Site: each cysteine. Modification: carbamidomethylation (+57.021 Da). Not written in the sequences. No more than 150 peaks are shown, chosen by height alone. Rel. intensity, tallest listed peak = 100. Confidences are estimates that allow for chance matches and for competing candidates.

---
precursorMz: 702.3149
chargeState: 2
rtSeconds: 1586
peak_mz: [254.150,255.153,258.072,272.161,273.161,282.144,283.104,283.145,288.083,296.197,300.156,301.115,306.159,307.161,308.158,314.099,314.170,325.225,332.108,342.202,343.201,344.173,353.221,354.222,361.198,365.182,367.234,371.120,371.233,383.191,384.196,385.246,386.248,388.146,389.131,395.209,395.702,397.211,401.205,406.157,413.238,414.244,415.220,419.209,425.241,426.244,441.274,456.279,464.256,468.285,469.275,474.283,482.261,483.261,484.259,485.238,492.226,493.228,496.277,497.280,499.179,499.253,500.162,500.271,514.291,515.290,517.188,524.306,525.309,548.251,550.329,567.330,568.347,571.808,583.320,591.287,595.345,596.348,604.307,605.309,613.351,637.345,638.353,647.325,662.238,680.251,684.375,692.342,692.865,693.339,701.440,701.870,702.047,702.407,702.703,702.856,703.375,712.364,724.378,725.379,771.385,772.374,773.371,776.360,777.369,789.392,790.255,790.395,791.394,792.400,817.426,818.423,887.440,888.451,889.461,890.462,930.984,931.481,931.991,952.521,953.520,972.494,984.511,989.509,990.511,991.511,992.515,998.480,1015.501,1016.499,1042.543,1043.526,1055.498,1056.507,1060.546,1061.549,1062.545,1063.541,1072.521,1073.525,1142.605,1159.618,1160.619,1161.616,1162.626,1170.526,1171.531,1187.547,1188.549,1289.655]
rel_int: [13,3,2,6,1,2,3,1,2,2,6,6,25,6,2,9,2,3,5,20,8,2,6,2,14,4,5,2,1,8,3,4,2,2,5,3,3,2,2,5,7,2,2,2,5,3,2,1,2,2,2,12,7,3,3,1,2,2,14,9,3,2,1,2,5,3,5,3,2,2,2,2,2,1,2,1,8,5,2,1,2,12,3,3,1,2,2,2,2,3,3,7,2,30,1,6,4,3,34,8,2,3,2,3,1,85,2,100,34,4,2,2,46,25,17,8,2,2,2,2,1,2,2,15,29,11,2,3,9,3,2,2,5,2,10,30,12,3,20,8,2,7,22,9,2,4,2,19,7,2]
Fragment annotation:
* 361.198 = y2 +WR
* 474.283 = y3 +L
* 637.345 = y4 +Y
* 724.378 = y5 +S
* 887.440 = y6 +Y
* 1015.501 = y7 +Q
* 1072.521 = y8 +G
* 1187.547 = y9 +D
* 332.108 = b3 +DTD
* 389.131 = b4 +G
* 517.188 = b5 +Q
* 680.251 = b6 +Y
* 344.173 = y2-NH3
* 998.480 = y7-NH3
* 499.253 = y7-H2O^2
* 1055.498 = y8-NH3
* 1170.526 = y9-NH3
* 314.099 = b3-H2O
* 371.120 = b4-H2O
* 499.179 = b5-H2O
* 500.162 = b5-NH3
* 662.238 = b6-H2O
* 301.115 = internal-DGQ
* 638.353 = y4 13C
* 725.379 = y5 13C
* 888.451 = y6 13C
* 889.461 = y6 13C2
* 890.462 = y6 13C3
* 1016.499 = y7 13C
* 1056.507 = y8-NH3 13C
* 1073.525 = y8 13C
* 1171.531 = y9-NH3 13C
* 1188.549 = y9 13C
Peptide: DTDGQYSYLWR - 0.99
Mods: none
Chemical formula: C63H86N16O21
Calculated mass: 1402.6153 Da
Precursor error: -0.1 ppm
Bonds covered: 8 of 10
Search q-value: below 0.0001
Protein match: Non-ribosomal peptide synthetase (MXAN_4296, Q1D4F2)
Location: 1306-1316
Protein's organism: Myxococcus xanthus
Neutral mass: 1402.615 Da
Stretches of unproven order: D1-T2, W10-R11
Apparently also in the isolation window: IEVATVPTVADMR/2 at m/z 701.38, with y2 306.159, b3 342.202, b4 413.238, y4 492.226, b5 514.291, y6 692.342, y7 789.392, y9 989.509, y10 1060.546, y11 1159.618

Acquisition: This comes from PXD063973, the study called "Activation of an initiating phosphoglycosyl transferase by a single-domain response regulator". Derived from Myxococcus xanthus DK 1622. Sample details: strain: DK1622 background; material: cells. Digestion: trypsin. Instrument = Orbitrap Exploris 480; fragmentation = HCD.